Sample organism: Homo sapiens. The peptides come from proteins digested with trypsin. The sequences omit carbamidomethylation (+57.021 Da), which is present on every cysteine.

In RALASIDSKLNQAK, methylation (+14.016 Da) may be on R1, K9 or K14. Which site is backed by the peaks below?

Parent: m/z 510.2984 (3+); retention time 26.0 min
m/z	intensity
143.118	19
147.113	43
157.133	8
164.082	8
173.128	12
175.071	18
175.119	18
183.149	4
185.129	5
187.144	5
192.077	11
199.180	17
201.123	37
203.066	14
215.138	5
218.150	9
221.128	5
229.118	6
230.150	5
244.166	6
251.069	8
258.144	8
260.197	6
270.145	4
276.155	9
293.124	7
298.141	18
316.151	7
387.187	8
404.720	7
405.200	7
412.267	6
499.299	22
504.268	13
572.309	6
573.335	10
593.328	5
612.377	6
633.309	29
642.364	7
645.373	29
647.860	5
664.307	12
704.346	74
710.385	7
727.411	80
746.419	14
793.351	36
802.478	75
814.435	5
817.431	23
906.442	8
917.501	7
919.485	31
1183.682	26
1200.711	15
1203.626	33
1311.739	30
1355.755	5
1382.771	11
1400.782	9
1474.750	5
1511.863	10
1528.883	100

Site: K9. Peptide: RALASIDSK(me)LNQAK. K9 accounts for y1 at 147.113, b11 at 1183.682 and b12 at 1311.739, which K14 cannot do. Localization to K9 is in line with b5 at 499.299, b7 at 727.411 and y7 at 802.478; localization to R1 is not.

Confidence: fairly high, 90%
Peak identities: 147.113 = y1, 201.123 = y2-NH3, 218.150 = y2, 298.141 = int. SID-H2O, 316.151 = int. SID, 387.187 = int. ASID, 412.267 = b4, 499.299 = b5, 573.335 = y5, 612.377 = b6, 642.364 = y12-H2O++, 647.860 = b12-NH3++, 710.385 = b7-NH3, 727.411 = b7, 802.478 = y7, 814.435 = b8, 917.501 = y8, 1183.682 = b11, 1311.739 = b12, 1355.755 = y13-NH3, 1382.771 = b13, 1528.883 = prec